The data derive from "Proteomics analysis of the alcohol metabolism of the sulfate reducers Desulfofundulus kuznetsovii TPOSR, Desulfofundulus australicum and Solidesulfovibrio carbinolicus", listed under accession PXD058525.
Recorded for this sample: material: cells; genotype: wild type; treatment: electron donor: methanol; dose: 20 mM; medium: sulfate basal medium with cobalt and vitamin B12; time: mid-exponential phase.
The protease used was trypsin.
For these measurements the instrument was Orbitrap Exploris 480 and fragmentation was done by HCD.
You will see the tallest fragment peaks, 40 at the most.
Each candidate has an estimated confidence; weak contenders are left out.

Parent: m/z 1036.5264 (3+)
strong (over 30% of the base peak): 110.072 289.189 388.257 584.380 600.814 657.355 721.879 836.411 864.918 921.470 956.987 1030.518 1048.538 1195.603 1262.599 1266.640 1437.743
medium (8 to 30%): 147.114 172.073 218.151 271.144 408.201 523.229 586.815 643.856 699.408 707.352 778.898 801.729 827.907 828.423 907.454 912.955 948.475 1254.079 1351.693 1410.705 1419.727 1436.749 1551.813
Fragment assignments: 147.114 [y1]; 218.151 [y2]; 289.189 [y3]; 388.257 [y4]; 584.380 [y6]; 699.408 [y7]; 1048.538 [y10]; 1195.603 [y11]; 1266.640 [y12]; 1436.749 [y14]; 172.073 [b2]; 271.144 [b3]; 408.201 [b4]; 523.229 [b5]; 707.352 [b7]; 600.814 [b11^2]; 657.355 [b12^2]; 721.879 [b13^2]; 778.898 [b14^2]; 836.411 [b15^2]; 864.918 [b16^2]; 921.470 [b17^2]; 956.987 [b18^2]; 1030.518 [b19^2]; 1262.599 [b23^2]; 1419.727 [y14-NH3]; 1410.705 [y26-NH3^2]; 827.907 [b15-NH3^2]; 912.955 [b17-NH3^2]; 948.475 [b18-NH3^2]; 1254.079 [b23-NH3^2]; 110.072 [imm. H]; 1437.743 [y14 isotope]
Assignment: NGVHDALKDHLIENN[+0.9840]GIAFGYEDPVVAAK
ID confidence: confident, 98%
Mods: deamidation on N15
Molecular formula: C138H211N37O45
Calculated mass: 3106.5360 Da
Matched intensity: 90%
Bonds covered: 20 of 28
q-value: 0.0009
Neutral mass: 3106.557 Da